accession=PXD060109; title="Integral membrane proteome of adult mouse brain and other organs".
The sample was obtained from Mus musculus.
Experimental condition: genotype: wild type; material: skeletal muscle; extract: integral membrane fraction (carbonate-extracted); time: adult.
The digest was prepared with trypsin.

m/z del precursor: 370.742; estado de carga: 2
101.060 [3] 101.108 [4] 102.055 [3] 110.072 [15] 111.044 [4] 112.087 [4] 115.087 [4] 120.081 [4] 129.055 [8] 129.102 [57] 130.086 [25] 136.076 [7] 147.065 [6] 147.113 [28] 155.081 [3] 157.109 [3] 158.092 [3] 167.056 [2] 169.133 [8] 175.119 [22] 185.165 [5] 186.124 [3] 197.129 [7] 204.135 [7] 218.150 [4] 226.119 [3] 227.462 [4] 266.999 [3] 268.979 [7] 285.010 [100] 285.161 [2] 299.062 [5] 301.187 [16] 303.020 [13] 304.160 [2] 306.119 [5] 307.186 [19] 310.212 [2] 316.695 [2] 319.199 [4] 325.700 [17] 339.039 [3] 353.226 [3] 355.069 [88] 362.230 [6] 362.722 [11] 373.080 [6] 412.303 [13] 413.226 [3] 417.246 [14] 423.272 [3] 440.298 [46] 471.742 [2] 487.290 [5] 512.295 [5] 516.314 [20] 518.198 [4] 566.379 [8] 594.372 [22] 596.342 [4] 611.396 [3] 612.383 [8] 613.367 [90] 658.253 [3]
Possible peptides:
- RIVAPGK (0.80)
Fragment assignments: 101.108 (K immonium); 112.087 (R-NH3 immonium); 129.102 (y1-H2O); 130.086 (y1-NH3); 147.113 (y1); 186.124 (y2-H2O); 204.135 (y2); 301.187 (y3); 362.230 (precursor-NH3++); 412.303 (a4); 423.272 (b4-NH3); 440.298 (b4); 566.379 (a6); 594.372 (b6)